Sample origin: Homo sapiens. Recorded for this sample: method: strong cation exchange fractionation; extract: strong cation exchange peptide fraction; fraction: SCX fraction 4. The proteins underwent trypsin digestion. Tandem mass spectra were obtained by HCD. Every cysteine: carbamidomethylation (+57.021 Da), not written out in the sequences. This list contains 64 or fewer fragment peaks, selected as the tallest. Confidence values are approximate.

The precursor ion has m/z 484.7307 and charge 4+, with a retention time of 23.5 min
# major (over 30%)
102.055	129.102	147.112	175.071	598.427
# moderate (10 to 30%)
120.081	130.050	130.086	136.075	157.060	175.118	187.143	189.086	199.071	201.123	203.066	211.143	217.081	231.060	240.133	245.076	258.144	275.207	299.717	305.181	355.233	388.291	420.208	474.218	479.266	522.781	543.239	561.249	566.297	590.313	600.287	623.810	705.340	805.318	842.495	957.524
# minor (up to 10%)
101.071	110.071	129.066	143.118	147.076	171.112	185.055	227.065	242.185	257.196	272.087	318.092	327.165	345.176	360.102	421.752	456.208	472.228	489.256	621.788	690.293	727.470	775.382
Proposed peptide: KESESEDSSDDEPLIKK (confidence 99%)
Mods: none | Theoretical neutral mass: 1934.8957 Da | Precursor mass error: -1.0 ppm | Protein match: Protein DEK (DEK, P35659) | Location: 299-315 | Protein's organism: Homo sapiens | Neutral mass: 1934.894 Da
Peak assignments: 102.055 immonium E | 129.102 y1-H2O | 130.086 y1-NH3 | 147.112 y1 | 240.133 b2-H2O | 257.196 y2-H2O | 258.144 b2 | 275.207 y2 | 299.717 y5(2+) | 318.092 internal SDD | 327.165 b3-H2O | 345.176 b3 | 355.233 y6-H2O(2+) | 360.102 internal DDE | 388.291 y3 | 421.752 y7(2+) | 456.208 b4-H2O | 474.218 b4 | 479.266 y8(2+) | 522.781 y9(2+) | 543.239 b5-H2O | 561.249 b5 | 566.297 y10(2+) | 598.427 y5 | 623.810 y11(2+) | 690.293 b6 | 727.470 y6 | 805.318 b7 | 842.495 y7 | 957.524 y8